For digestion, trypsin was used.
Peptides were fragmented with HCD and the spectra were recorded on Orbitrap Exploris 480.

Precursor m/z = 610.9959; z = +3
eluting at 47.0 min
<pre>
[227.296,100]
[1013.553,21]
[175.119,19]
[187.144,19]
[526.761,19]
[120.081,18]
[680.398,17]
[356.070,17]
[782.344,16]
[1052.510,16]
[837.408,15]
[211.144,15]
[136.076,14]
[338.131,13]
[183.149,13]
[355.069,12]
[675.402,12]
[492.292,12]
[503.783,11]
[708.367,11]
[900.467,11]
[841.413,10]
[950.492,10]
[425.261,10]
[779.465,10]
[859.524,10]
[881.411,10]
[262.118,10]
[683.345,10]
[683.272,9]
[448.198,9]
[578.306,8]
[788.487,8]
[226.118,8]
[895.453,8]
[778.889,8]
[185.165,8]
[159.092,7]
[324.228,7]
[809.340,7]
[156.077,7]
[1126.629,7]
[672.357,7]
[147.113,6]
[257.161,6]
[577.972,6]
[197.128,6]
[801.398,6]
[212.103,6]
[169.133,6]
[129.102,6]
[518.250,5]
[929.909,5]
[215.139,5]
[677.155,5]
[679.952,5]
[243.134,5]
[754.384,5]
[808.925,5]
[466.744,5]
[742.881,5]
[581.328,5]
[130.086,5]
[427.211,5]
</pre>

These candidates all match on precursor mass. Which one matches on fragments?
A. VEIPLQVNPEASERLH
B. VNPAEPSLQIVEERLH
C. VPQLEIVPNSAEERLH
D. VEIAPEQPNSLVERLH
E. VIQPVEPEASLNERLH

(C)
Matched b and y ion counts: 7 for A, 3 for B, 10 for C, 2 for D and 2 for E.

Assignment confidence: 0.99
Fragment assignments: 156.077 [y1], 425.261 [y3], 683.345 [y5], 754.384 [y6], 841.413 [y7], 1052.510 [y9], 526.761 [y9²⁺], 577.972 [y15³⁺], 197.128 [b2], 680.398 [b6], 779.465 [b7], 518.250 [y9-NH3²⁺], 808.925 [y14-H2O²⁺], 169.133 [a2], 578.306 [y15³⁺+i]